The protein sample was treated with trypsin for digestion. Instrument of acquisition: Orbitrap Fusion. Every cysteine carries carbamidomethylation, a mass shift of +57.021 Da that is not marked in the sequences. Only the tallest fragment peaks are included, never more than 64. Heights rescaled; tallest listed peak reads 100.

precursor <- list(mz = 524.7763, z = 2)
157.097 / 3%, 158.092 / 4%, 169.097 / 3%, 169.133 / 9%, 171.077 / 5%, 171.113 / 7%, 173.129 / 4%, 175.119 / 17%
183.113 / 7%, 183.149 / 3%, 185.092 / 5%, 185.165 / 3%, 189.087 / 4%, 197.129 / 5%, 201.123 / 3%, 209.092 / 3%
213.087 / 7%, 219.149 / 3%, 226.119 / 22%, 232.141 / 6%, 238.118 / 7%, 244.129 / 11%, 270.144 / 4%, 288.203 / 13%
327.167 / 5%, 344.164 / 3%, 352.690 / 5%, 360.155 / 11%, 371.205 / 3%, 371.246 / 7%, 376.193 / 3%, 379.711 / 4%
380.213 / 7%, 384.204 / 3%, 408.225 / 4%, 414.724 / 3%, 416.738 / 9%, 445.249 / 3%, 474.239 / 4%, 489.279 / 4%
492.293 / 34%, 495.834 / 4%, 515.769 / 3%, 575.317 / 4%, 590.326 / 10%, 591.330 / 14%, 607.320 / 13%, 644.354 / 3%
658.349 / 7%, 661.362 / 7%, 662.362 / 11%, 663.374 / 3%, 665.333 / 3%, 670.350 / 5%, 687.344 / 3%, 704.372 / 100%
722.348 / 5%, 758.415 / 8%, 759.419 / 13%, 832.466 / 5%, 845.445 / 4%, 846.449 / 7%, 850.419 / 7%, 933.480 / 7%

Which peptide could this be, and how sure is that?
- TDKPDFIGR (confidence 0.99)

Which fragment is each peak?
175.119 → y1 +R
232.141 → y2 +G
492.293 → y4 +FI
607.320 → y5 +D
704.372 → y6 +P
352.690 → y6++
832.466 → y7 +K
416.738 → y7++
158.092 → y1-NH3
687.344 → y6-NH3
408.225 → y7-NH3++
327.167 → b3-H2O
189.087 → a2
515.769 → parent-H2O++
171.113 → int. IG
185.092 → int. PD-CO
213.087 → int. PD
244.129 → int. DK
360.155 → int. PDF

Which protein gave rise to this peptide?
FAD dependent oxidoreductase/aminomethyl transferase (SPO3396, Q5LN16, Ruegeria pomeroyi), residues 704 to 712.